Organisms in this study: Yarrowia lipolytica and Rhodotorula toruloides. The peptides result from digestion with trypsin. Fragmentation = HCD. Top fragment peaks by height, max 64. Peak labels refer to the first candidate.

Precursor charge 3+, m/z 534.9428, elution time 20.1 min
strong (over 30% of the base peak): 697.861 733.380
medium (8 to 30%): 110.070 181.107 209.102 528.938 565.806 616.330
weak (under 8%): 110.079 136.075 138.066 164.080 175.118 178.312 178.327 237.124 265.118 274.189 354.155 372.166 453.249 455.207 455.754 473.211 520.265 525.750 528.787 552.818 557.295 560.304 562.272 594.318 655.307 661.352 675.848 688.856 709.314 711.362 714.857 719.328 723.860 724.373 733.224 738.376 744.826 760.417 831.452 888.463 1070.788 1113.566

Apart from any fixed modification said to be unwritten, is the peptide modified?
No reportable modification.

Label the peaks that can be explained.
110.070 imm(H); 136.075 imm(Y); 175.118 y1; 181.107 a2; 209.102 b2; 237.124 internal-YT-28; 265.118 internal-YT; 354.155 b3-18; 372.166 b3; 453.249 y7(2+); 455.207 b4-18; 473.211 b4; 528.938 p-18(3+); 557.295 y9-17(2+); 565.806 y9(2+); 616.330 y10(2+); 688.856 y11-18(2+); 697.861 y11(2+); 714.857 b12(2+); 724.373 y12-18(2+); 733.380 y12(2+); 888.463 y7-17; 1113.566 y9-17

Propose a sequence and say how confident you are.
HAYTPQSQRPVYR
P(correct): 99%